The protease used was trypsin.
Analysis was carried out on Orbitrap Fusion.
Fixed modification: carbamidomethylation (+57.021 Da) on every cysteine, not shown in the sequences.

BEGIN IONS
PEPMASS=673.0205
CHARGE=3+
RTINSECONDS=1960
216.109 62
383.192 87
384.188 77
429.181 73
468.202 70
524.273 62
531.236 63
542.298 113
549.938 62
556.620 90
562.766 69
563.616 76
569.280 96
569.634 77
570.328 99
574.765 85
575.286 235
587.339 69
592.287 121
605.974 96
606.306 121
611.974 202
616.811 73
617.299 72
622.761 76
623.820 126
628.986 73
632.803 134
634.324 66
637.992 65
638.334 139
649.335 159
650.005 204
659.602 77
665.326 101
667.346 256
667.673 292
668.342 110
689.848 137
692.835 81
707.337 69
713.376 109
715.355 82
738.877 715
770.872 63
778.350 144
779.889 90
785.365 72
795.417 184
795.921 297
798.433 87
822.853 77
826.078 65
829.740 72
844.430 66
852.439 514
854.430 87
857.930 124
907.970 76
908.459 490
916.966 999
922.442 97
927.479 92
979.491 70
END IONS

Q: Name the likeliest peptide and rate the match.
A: ALENLVLDKDKADQWMK
Match probability: 99%
Other contenders: none

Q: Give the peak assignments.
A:
| m/z | ion |
|---|---|
| 592.287 | y4+ |
| 778.350 | y6+ |
| 575.286 | y9++ |
| 632.803 | y10++ |
| 738.877 | y12++ |
| 795.417 | y13++ |
| 852.439 | y14++ |
| 916.966 | y15++ |
| 649.335 | y16+++ |
| 713.376 | b13++ |
| 524.273 | b5-NH3+ |
| 667.346 | precursor-NH3+++ |
| 795.921 | y13++ iso1 |